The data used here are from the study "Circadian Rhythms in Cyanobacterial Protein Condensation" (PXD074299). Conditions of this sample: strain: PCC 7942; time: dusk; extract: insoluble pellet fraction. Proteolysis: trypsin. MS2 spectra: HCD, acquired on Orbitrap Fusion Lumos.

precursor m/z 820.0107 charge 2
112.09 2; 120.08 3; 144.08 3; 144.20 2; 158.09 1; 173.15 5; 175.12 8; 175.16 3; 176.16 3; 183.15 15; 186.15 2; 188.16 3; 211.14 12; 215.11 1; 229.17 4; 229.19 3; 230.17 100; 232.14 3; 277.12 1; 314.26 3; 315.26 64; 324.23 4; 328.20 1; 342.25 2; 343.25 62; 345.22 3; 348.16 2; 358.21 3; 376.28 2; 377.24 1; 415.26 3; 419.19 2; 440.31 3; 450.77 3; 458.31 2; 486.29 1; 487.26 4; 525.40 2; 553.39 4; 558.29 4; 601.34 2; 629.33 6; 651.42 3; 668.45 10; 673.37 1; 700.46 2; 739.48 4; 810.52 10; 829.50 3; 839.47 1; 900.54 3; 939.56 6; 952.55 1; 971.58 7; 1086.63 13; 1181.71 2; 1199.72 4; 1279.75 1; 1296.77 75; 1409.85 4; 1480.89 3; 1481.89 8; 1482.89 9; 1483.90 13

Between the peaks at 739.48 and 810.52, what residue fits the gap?
The spacing of 71.04 matches alanine (A), whose residue mass is 71.04.

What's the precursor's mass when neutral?
By the relation M = (m/z − 1.00728) × 2, M is 1638.007 Da.

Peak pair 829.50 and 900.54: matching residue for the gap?
Gap: 71.04 | Match: alanine (A) | Residue mass: 71.04

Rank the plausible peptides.
(tmt)-IPIFEAAPLIIGR, 99%

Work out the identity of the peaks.
cleaved tag (230.17), y12 (1296.77), a1 (315.26), b1 (343.25), PI-CO internal (183.15), y10 (1086.63), PI internal (211.14), y8 (810.52), y6 (668.45), y1 (175.12), b7 (971.58), PIFEAA internal (629.33), y9 (939.56), PIFEA internal (558.29), b3 (553.39), PIFE internal (487.26), PLI internal (324.23), y7 (739.48), y11 (1199.72), y6-NH3 (651.42), b5 (829.50), b6 (900.54), y2 (232.14), PIF internal (358.21), b2 (440.31), imm F (120.08), y3 (345.22), FEA internal (348.16), b4 (700.46), b9 (1181.71), y4 (458.31), a3 (525.40), imm R-NH3 (112.09), FEAA internal (419.19), y3-NH3 (328.20), y1-NH3 (158.09), y2-NH3 (215.11), FE internal (277.12), y12-NH3 (1279.75)